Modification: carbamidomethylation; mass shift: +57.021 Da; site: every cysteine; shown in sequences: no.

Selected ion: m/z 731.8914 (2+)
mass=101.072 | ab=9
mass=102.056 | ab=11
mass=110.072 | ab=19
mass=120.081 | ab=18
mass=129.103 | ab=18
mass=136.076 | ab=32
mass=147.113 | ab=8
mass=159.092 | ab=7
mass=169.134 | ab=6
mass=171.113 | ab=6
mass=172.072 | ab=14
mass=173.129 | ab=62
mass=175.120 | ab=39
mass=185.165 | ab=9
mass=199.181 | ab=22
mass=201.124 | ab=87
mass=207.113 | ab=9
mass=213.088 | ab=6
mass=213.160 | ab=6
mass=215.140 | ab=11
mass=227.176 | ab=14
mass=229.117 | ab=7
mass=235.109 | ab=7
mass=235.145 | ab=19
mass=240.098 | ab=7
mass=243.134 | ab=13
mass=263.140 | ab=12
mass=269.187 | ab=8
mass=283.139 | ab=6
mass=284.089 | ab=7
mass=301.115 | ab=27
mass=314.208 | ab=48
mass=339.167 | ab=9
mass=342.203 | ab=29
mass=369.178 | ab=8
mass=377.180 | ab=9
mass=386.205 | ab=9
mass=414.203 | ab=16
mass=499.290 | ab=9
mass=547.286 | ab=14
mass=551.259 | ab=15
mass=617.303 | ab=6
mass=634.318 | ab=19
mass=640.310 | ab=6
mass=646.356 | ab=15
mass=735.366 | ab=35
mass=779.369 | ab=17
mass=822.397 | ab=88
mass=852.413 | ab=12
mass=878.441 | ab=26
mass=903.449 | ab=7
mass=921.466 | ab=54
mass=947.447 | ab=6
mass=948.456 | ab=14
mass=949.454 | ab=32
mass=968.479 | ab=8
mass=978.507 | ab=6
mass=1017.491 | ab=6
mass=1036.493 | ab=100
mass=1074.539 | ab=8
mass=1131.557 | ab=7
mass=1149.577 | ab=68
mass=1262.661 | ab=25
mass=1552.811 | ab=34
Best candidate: SIILDVSTSGLSDR
Reliability: 0.99
Modifications: none
Explained intensity: 57%
Protein's organism: Streptomyces rimosus
Fragment ions: 175.12 = y1, 377.18 = y3, 547.29 = y5, 634.32 = y6, 735.37 = y7, 822.40 = y8, 921.47 = y9, 1036.49 = y10, 1149.58 = y11, 1262.66 = y12, 201.12 = b2, 314.21 = b3, 903.45 = y9-H2O, 173.13 = a2, 171.11 = internal GL, 199.18 = internal II-CO, 227.18 = internal II, 229.12 = internal LD, 342.20 = internal ILD

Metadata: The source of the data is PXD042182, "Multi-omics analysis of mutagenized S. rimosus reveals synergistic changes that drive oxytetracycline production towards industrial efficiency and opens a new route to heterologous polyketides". Origin (species): Streptomyces rimosus subsp. rimosus. The sample: material: cells. Enzyme: trypsin. Instrument | Q Exactive HF. Note that fragments of known charge are reported as if singly charged.